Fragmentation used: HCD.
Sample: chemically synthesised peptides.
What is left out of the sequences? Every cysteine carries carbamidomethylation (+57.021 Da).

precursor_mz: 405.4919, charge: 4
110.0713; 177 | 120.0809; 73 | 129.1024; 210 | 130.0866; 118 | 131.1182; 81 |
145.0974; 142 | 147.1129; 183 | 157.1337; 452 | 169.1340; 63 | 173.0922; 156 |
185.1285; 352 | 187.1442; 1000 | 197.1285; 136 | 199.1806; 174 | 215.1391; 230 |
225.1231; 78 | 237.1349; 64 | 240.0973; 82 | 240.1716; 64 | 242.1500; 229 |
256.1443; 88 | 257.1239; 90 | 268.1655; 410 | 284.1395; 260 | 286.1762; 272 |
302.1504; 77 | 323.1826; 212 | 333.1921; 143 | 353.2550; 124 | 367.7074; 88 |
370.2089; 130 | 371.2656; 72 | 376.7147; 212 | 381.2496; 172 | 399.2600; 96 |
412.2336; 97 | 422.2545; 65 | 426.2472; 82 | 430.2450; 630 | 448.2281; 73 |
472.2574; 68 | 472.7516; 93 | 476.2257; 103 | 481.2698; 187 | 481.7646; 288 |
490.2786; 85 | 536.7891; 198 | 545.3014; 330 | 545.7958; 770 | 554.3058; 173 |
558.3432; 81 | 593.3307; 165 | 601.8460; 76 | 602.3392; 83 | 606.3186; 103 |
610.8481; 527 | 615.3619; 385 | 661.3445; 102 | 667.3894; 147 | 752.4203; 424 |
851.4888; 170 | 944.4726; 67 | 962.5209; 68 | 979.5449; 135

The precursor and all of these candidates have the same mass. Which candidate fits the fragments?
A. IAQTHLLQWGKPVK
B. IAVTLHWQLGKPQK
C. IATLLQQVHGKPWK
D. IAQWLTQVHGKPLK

C, which is IATLLQQVHGKPWK. Matching b and y ions: 3 for A, 3 for B, 17 for C and 2 for D.

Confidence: 0.99
Fragment matches: {"y1": 147.1129, "y2": 333.1921, "y3": 430.2450, "y4": 558.3432, "y5": 615.3619, "y6": 752.4203, "y6²⁺": 376.7147, "y7": 851.4888, "y7²⁺": 426.2472, "y8": 979.5449, "y8²⁺": 490.2786, "y9²⁺": 554.3058, "y10²⁺": 610.8481, "y11²⁺": 667.3894, "b2": 185.1285, "b3": 286.1762, "b4": 399.2600, "y1-H2O": 129.1024, "y1-NH3": 130.0866, "y3-H2O": 412.2336, "y8-NH3": 962.5209, "y8-NH3²⁺": 481.7646, "y9-NH3²⁺": 545.7958, "y10-NH3²⁺": 602.3392, "b3-H2O": 268.1655, "b4-H2O": 381.2496, "a2": 157.1337, "a4": 371.2656, "int AT-CO": 145.0974, "int AT": 173.0922, "int TL-CO": 187.1442, "int TL-H2O": 197.1285, "int TL": 215.1391, "int VH": 237.1349, "int LQ": 242.1500, "int PW-CO": 256.1443, "int QQ": 257.1239, "int PW": 284.1395, "int HGK": 323.1826, "int LQQ": 370.2089, "int VHGK": 422.2545, "imm. H": 110.0713}